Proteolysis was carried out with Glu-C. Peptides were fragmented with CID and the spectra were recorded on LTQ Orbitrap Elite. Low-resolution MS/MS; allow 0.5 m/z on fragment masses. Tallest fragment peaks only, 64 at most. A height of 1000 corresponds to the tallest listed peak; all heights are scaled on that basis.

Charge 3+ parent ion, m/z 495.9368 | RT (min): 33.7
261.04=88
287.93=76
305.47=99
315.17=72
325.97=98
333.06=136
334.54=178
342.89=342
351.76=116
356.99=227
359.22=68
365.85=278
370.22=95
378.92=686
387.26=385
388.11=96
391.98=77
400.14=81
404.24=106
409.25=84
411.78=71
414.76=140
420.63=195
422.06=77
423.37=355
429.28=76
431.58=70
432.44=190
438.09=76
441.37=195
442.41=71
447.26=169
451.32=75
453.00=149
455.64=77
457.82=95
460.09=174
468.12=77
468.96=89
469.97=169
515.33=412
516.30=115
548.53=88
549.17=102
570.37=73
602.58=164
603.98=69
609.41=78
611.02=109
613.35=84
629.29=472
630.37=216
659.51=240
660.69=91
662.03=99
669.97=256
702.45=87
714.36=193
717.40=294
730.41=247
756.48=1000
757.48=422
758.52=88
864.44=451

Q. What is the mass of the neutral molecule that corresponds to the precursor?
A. 1484.789 Da, from (m/z − 1.00728) × 3.

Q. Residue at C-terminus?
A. Glutamate, E.

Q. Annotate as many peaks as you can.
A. 659.51 is y6 | 756.48 is y7 +P | 378.92 is y7++ | 429.28 is y8++ +T | 387.26 is b3 +RMV | 515.33 is b4 +Q | 629.29 is b5 +N | 315.17 is b5++ | 730.41 is b6 +T | 365.85 is b6++ | 423.37 is b11+++ | 669.97 is b12++ +A | 359.22 is a3 | 388.11 is b3 iso1 | 516.30 is b4 iso1 | 630.37 is b5 iso1 | 660.69 is y6 iso1 | 757.48 is y7 iso1

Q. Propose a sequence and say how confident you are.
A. RMVQNTPGKRVAE [very strong, 99%]